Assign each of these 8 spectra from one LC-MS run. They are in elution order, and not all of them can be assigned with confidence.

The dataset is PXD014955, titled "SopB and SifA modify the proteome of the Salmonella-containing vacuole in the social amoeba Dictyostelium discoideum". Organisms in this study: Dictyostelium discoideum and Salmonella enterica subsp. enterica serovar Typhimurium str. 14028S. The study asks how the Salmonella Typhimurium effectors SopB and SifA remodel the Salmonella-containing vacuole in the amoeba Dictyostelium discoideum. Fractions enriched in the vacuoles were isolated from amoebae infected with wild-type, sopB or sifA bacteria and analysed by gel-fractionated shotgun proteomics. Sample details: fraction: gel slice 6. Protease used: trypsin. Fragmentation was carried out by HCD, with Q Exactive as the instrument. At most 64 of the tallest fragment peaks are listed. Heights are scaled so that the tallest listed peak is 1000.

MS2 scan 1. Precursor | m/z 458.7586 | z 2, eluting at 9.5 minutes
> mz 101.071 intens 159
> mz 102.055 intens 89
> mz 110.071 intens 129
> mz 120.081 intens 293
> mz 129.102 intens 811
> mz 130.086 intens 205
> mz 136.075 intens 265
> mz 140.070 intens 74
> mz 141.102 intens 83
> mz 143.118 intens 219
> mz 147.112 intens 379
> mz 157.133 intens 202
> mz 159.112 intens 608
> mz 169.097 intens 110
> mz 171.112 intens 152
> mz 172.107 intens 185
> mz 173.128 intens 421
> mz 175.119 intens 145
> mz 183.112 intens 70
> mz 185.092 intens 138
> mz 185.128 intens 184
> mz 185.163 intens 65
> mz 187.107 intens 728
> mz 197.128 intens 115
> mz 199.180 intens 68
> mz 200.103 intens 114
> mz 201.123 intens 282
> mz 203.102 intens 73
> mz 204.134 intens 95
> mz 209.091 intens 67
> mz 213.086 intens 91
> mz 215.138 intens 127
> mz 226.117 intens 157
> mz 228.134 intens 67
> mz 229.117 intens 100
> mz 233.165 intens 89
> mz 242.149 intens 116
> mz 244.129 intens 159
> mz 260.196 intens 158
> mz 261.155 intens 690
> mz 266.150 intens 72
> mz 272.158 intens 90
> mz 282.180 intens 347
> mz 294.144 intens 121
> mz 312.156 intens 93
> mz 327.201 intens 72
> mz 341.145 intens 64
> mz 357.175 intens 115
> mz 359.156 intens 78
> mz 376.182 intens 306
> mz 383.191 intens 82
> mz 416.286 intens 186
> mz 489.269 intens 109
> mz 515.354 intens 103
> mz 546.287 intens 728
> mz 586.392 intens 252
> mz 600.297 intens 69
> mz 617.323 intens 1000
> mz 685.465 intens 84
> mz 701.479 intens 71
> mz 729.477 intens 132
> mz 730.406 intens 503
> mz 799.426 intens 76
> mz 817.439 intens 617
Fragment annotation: {"y6": 617.323, "y1-18": 129.102, "b2": 187.107, "y5": 546.287, "y2": 261.155, "y8": 817.439, "a2": 159.112, "y7": 730.406, "internal-SL-28": 173.128, "y1": 147.112, "b3-18": 282.180, "y3": 376.182, "internal-SL": 201.123, "internal-GL-28": 143.118, "y1-17": 130.086, "internal-LA-28": 157.133, "internal-LA": 185.128, "y2-17": 244.129, "internal-GL": 171.112, "internal-LAG": 242.149, "internal-AGLN[+0.9840]": 357.175, "b2-18": 169.097, "y4": 489.269, "internal-LN[+0.9840]": 229.117, "internal-SLA": 272.158, "y3-17": 359.156, "y8-18": 799.426, "internal-SL-18": 183.112, "y6-17": 600.297}
Top hit: VSLAGLN[+0.9840]NK [0.95]

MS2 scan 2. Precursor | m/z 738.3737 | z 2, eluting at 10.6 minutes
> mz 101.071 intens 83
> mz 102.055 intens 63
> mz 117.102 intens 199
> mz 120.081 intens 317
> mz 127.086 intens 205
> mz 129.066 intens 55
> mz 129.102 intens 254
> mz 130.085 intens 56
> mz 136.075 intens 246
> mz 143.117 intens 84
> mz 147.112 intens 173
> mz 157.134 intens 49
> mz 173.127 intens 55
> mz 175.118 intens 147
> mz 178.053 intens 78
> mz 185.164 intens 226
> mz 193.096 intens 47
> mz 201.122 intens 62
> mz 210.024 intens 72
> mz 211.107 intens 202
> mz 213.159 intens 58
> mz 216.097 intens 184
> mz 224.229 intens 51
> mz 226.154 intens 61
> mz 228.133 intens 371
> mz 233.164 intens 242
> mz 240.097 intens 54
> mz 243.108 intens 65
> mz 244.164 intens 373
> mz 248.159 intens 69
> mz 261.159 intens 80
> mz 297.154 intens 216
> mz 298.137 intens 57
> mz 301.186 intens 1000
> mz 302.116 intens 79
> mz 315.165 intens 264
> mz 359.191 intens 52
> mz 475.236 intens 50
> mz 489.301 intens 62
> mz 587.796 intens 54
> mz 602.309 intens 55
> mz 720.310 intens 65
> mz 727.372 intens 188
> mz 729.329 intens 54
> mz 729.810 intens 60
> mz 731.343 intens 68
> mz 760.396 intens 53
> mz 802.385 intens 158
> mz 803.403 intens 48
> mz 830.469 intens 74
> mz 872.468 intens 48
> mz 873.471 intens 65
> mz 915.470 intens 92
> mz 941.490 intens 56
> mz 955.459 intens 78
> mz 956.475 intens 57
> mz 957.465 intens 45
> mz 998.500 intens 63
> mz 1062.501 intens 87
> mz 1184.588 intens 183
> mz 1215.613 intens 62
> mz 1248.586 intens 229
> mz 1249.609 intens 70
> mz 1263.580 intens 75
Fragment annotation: {"y2": 244.164, "b2": 228.133, "b3": 315.165, "y1-18": 129.102, "y11": 1248.586, "b3-18": 297.154, "b2-17": 211.107, "b7-18": 727.372, "y1": 147.112, "y7": 802.385, "y8": 915.470, "y9": 1062.501, "imm Q": 101.071, "y6": 731.343, "imm E": 102.055, "y9-64": 998.500, "y2-18": 226.154, "b3-17": 298.137, "y1-17": 130.085, "y5": 602.309}
Top hit: VQSVM[+15.9949]LAESVD[+57.0215]PK [0.35] / VQSVM[+15.9949]LAE[+57.0215]SVDPK [0.15]

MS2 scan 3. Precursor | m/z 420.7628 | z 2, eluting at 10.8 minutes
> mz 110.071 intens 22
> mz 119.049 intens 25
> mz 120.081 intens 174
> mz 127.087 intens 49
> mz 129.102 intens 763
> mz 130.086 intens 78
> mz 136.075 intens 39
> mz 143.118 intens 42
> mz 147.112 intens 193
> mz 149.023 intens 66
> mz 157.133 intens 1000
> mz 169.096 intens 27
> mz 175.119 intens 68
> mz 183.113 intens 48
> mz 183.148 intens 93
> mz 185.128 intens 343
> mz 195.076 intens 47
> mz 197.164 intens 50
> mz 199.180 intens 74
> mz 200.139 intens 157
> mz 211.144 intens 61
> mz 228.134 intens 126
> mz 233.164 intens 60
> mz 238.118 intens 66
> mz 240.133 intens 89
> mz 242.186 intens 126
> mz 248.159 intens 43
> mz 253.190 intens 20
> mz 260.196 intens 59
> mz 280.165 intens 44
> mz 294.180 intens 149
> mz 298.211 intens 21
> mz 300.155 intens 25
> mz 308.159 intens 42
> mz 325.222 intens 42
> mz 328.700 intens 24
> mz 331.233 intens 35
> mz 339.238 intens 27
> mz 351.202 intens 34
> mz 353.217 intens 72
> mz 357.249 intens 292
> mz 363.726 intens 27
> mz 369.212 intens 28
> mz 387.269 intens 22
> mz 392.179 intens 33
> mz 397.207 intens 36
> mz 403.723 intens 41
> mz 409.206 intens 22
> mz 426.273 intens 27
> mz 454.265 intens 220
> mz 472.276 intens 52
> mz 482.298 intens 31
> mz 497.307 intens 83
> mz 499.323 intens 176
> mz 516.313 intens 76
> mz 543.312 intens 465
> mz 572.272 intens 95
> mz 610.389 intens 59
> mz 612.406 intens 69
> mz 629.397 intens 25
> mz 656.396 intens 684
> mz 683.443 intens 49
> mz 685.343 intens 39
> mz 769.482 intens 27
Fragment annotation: {"a2": 157.133, "y1-18": 129.102, "y6": 656.396, "y5": 543.312, "b2": 185.128, "y3": 357.249, "y4-18": 454.265, "y1": 147.112, "y2-18": 242.186, "internal-PL-28": 183.148, "y1-17": 130.086, "internal-PL": 211.144, "y2": 260.196, "y4": 472.276, "internal-IAS[+27.9949]P": 397.207, "y7": 769.482, "y3-18": 339.238, "internal-IAS[+27.9949]": 300.155, "y6^2": 328.700, "b3": 298.211}
Top hit: ALIAS[+27.9949]PLK [0.90]

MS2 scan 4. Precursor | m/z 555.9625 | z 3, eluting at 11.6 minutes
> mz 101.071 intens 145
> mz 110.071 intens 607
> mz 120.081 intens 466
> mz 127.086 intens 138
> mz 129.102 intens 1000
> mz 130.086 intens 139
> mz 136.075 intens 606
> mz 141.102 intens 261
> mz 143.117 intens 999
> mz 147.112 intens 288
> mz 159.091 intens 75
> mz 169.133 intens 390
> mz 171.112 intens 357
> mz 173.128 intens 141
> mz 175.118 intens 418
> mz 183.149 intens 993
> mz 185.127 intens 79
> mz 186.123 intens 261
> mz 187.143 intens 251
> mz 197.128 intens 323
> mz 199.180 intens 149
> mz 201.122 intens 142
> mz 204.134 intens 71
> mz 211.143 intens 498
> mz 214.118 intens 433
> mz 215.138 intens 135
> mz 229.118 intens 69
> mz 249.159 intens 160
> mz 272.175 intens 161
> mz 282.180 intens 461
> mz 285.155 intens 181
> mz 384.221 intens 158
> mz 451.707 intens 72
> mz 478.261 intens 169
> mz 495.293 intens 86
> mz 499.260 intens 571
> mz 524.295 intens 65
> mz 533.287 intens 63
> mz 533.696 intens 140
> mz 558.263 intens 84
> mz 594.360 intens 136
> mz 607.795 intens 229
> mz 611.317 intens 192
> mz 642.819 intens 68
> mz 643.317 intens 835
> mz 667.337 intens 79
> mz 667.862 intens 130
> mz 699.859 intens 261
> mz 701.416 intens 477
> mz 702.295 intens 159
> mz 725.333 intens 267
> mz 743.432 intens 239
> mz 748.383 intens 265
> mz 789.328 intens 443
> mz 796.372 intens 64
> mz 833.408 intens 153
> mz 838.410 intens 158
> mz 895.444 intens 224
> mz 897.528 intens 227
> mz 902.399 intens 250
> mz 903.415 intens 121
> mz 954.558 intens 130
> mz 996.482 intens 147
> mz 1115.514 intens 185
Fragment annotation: {"a2": 143.117, "y11^2": 643.317, "imm H": 110.071, "y13^3": 499.260, "internal-PLA": 282.180, "y6": 789.328, "y1": 175.118, "b2": 171.112, "y6-64": 725.333, "y13^2": 748.383, "y12^2": 699.859, "y7": 902.399, "y10^2": 607.795, "y11-64^2": 611.317, "y9": 1115.514, "internal-AVN": 285.155, "y5": 702.295, "y7-64": 838.410, "internal-AVNV": 384.221, "internal-PLAVNV": 594.360, "y12-64^2": 667.862, "internal-PLAVN": 495.293, "y9^2": 558.263, "y7^2": 451.707}
Top hit: AVPLAVNVISHNM[+15.9949]Q[+0.9840]R [0.55] / AVPLAVNVISHN[+0.9840]M[+15.9949]QR [0.45]

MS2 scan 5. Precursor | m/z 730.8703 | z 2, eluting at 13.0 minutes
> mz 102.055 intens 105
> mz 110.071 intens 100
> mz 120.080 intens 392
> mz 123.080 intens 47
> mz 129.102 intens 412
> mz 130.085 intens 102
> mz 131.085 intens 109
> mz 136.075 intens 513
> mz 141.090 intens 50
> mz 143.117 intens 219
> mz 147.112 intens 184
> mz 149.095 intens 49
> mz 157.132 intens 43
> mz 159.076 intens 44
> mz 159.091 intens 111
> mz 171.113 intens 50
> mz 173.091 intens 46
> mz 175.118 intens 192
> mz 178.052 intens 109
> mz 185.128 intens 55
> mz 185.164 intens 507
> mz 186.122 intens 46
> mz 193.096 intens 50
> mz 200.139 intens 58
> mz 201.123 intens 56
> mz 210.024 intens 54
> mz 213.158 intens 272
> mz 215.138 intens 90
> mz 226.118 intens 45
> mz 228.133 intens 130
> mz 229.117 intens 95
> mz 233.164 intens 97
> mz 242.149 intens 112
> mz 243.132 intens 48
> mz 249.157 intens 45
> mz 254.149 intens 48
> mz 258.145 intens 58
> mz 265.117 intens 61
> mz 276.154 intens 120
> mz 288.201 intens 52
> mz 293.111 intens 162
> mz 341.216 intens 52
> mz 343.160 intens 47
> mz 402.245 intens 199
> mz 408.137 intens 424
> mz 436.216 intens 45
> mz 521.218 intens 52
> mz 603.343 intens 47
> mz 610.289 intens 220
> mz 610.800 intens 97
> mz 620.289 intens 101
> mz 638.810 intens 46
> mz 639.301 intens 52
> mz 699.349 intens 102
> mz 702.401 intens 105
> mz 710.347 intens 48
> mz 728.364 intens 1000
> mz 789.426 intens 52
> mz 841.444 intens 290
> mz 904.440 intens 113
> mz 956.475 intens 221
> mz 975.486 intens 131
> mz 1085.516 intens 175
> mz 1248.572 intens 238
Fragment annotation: {"y6": 728.364, "imm Y": 136.075, "a2": 185.164, "internal-YED": 408.137, "y7": 841.444, "b2": 213.158, "y10": 1248.572, "y8": 956.475, "y3": 402.245, "y1": 175.118, "y9": 1085.516, "internal-YE": 293.111, "internal-NI": 228.133, "imm E": 102.055, "b5": 620.289, "internal-DI": 229.117, "internal-YE-28": 265.117, "internal-NI-28": 200.139, "internal-DI-28": 201.123, "y2": 288.201, "internal-IYED": 521.218, "internal-N[+0.9840]NI": 343.160}
Top hit: VIYEDIPNN[+0.9840]NIR [0.65] / VIYEDIPN[+0.9840]NNIR [0.30]

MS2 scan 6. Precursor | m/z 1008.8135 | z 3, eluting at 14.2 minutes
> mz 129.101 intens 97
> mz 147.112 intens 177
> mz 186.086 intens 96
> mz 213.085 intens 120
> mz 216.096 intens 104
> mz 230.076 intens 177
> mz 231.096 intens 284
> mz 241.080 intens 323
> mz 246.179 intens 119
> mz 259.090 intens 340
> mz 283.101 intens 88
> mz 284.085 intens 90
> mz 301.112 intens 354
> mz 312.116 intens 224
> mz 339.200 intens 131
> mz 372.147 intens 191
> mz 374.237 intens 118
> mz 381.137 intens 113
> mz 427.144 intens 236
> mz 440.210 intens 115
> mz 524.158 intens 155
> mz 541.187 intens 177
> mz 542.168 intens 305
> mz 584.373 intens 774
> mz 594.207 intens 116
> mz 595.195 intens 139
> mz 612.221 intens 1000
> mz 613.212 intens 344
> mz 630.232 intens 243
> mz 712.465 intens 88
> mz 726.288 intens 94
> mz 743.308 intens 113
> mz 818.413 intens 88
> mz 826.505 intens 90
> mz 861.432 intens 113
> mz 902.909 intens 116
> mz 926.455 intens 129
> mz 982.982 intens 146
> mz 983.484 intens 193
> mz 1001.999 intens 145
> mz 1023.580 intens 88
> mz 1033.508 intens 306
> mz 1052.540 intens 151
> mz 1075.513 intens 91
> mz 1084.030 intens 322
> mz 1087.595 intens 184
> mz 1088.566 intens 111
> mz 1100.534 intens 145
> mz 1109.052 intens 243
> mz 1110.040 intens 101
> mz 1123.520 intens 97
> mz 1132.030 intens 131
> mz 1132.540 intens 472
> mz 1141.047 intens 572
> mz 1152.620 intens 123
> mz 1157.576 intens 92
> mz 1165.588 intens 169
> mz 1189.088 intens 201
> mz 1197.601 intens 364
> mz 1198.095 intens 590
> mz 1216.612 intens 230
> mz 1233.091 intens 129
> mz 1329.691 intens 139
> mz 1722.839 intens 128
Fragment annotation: {"b6-18": 612.221, "y5": 584.373, "y21^2 13C": 1198.095, "y20^2": 1141.047, "y20-17^2": 1132.540, "y21^2": 1197.601, "internal-ADN": 301.112, "b6-17": 613.212, "b2": 259.090, "b2-18": 241.080, "y19^2": 1084.030, "y18^2": 1033.508, "b5-17": 542.168, "a2": 231.096, "y20-64^2": 1109.052, "b6": 630.232, "b4-18": 427.144, "y10": 1216.612, "b3-18": 312.116, "y21-17^2": 1189.088, "y17^2 13C": 983.484, "internal-ADNA": 372.147, "y9": 1087.595, "b5-18": 541.187, "y1": 147.112, "internal-DN": 230.076, "y21-64^2": 1165.588, "y17^2": 982.982, "y11": 1329.691, "internal-PLQ": 339.200, "y20-18^2": 1132.030, "y10-64": 1152.620, "y2": 246.179, "y3": 374.237, "y15^2": 861.432, "b7": 743.308, "internal-NT": 216.096, "y1-18": 129.101, "internal-NA": 186.086, "b7-17": 726.288, "y19-17^2": 1075.513, "y7": 826.505, "y6": 712.465, "y9-64": 1023.580}
Top hit: EEADNALNTTNESGTFLENM[+15.9949]NKPLQVK as its M+1 isotope [0.99]

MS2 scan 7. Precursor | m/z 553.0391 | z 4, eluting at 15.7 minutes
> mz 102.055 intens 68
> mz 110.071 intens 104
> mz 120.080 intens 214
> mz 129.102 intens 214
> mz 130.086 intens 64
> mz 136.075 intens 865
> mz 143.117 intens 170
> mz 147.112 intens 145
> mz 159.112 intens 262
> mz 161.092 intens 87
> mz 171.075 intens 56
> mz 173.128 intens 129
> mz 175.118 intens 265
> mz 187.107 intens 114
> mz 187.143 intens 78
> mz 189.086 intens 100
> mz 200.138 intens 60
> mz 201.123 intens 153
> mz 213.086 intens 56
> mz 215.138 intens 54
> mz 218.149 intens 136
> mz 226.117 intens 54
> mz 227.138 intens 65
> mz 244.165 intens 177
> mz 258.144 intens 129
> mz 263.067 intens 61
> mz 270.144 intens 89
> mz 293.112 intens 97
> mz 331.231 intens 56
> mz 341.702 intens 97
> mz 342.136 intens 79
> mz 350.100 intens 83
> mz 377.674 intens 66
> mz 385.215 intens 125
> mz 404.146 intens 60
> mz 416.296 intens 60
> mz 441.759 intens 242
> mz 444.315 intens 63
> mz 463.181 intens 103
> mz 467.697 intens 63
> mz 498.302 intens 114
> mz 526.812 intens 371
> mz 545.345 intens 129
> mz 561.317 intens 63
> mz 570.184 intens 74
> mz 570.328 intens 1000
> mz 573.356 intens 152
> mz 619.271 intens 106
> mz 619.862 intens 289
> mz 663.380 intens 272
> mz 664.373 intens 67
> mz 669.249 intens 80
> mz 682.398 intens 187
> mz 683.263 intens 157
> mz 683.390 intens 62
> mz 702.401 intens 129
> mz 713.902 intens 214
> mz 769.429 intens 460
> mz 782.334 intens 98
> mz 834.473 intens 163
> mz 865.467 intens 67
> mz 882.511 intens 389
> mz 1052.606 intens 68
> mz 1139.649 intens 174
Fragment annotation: {"y10^2": 570.328, "imm Y": 136.075, "y6": 769.429, "y7": 882.511, "y9^2": 526.812, "y11^2": 619.862, "y12^2": 663.380, "y1": 175.118, "internal-SV-28": 159.112, "y7^2": 441.759, "y13^2": 713.902, "y5": 682.398, "y10": 1139.649, "b6": 683.263, "b2": 201.123, "internal-GVT": 258.144, "a2": 173.128, "y6^2": 385.215, "internal-SV": 187.107, "y8^2": 498.302, "b6-64": 619.271, "imm H": 110.071, "b4": 463.181, "internal-TS": 189.086, "b7": 782.334, "y5^2": 341.702, "internal-TS-28": 161.092, "internal-SDM[+15.9949]": 350.100, "imm E": 102.055, "y10-18^2": 561.317, "internal-DM[+15.9949]": 263.067, "y3": 416.296, "y3-17^2": 200.138, "internal-TS-18": 171.075}
Top hit: ISDM[+15.9949]YGVTSVSGILSHELKR as its M+1 isotope [0.99]

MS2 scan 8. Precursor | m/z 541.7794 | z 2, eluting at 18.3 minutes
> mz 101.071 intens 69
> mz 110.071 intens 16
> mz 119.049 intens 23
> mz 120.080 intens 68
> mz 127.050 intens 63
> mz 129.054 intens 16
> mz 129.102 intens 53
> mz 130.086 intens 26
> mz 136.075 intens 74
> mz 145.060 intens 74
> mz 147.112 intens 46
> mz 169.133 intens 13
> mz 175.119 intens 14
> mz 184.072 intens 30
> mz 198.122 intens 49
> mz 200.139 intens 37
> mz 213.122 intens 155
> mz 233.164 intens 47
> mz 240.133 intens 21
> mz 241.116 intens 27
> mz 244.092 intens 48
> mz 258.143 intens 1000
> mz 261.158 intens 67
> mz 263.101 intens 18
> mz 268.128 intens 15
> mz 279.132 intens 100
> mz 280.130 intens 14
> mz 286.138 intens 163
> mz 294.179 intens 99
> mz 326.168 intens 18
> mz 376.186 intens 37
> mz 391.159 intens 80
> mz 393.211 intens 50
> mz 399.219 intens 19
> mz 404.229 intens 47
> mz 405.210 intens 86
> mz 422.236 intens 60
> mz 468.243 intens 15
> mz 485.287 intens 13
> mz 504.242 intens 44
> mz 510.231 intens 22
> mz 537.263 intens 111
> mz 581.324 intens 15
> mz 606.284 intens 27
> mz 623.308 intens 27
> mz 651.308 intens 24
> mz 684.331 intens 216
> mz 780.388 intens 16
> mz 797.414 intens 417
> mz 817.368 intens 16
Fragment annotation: {"a2": 258.143, "y6": 797.414, "y5": 684.331, "b2": 286.138, "y4": 537.263, "y2": 294.179, "y3-17": 405.210, "internal-FDQ": 391.159, "a1": 145.060, "imm Q": 101.071, "imm F": 120.080, "internal-LF": 261.158, "y3": 422.236, "y1-18": 129.102, "internal-DQ": 244.092, "internal-LF-28": 233.164, "y3-18": 404.229, "y1": 147.112, "internal-LFDQ": 504.242, "internal-LFD": 376.186, "y1-17": 130.086, "b3": 399.219, "internal-FD": 263.101, "y6-17": 780.388, "b2-18": 268.128}
Top hit: D[+57.0215]ILFDQFK [0.45] / [+57.0215]-DILFDQFK [0.30]